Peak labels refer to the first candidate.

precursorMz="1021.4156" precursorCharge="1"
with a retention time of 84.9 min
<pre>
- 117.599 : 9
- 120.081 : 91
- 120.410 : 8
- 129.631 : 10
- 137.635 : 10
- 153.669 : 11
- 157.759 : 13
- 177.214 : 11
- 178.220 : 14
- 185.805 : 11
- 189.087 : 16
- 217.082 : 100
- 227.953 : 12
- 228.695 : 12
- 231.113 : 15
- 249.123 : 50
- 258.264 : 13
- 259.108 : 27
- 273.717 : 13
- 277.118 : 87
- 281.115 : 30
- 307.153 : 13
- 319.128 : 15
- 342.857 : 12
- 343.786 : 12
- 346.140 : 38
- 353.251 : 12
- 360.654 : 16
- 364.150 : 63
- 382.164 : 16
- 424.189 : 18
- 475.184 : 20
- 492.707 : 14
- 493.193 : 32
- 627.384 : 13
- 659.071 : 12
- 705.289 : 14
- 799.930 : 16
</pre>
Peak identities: 281.12 (y2); 382.16 (y3); 217.08 (b2); 364.15 (b3); 493.19 (b4); 475.18 (b4-H2O); 189.09 (a2); 231.11 (internal FT-H2O); 249.12 (internal FT); 259.11 (internal EF-H2O); 277.12 (internal EF); 424.19 (internal FEF); 120.08 (imm F)
Proposed peptide: SEFEFTDF - 99%
PTMs: none; Monoisotopic mass: 1020.4076 Da; Backbone bonds with an ion: 5 of 7; From protein: Regulator of nonsense transcripts 1 (UPF1, Q92900); Position in protein: 31-38; Order not fixed by the main ion series: S1-E2, D7-F8

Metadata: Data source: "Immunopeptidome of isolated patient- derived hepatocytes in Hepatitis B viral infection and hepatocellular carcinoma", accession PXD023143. Organism(s): Homo sapiens. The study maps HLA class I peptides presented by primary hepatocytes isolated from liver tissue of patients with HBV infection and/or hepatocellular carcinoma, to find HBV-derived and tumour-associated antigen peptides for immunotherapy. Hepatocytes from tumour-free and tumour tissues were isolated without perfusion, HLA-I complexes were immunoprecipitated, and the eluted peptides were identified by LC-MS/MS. Experimental condition: extract: HLA-I bound peptides (immunoprecipitation). No protease was used to prepare these peptides. Fragment spectra were generated by HCD and measured on Orbitrap Fusion Lumos.